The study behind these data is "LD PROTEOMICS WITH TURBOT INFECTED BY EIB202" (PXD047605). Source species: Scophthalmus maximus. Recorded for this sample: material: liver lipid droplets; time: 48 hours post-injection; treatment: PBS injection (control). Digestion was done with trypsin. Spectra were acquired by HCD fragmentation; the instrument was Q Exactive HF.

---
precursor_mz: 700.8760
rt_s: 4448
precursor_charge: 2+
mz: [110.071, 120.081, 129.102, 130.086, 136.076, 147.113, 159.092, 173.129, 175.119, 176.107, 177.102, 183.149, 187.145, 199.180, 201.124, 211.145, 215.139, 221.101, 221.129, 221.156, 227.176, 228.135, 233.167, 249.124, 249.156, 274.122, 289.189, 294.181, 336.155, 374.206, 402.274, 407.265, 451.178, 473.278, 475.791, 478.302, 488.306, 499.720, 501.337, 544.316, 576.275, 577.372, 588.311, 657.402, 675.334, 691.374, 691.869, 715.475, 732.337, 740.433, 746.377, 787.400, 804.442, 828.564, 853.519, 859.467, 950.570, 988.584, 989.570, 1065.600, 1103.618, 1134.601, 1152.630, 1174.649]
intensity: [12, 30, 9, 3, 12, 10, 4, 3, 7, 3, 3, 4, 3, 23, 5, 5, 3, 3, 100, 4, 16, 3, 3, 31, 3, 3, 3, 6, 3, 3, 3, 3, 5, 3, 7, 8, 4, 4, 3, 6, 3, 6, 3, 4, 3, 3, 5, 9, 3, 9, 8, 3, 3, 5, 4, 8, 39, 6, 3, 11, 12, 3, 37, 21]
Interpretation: TFSDPLYVAIFK
Certainty: 0.99
Other candidates: -
Calculated monoisotopic mass: 1399.7388 Da
Precursor mass error: -0.9 ppm
Share of listed intensity explained: 63%
Bond coverage: 10 of 11
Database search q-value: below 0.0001
Precursor neutral mass: 1399.737 Da
Stretches of unproven order: T1-F2
What each peak is: 147.113 is y1, 294.181 is y2, 407.265 is y3, 478.302 is y4, 577.372 is y5, 740.433 is y6, 853.519 is y7, 950.570 is y8, 475.791 is y8++, 1065.600 is y9, 1152.630 is y10, 249.124 is b2, 336.155 is b3, 451.178 is b4, 129.102 is y1-H2O, 130.086 is y1-NH3, 221.129 is a2, 691.869 is parent-H2O++, 183.149 is internal PL-CO, 211.145 is internal PL, 374.206 is internal PLY, 473.278 is internal PLYV, 544.316 is internal PLYVA, 657.402 is internal PLYVAI, 120.081 is Imm-F, 136.076 is Imm-Y
Probable co-eluting peptide: LLADC(+57.02)LTIVIAAK (2+, m/z 700.91): 227.176 is b2, 289.189 is y3, 402.274 is y4, 501.337 is y5, 715.475 is y7, 787.400 is b7, 988.584 is y9, 1103.618 is y10, 1174.649 is y11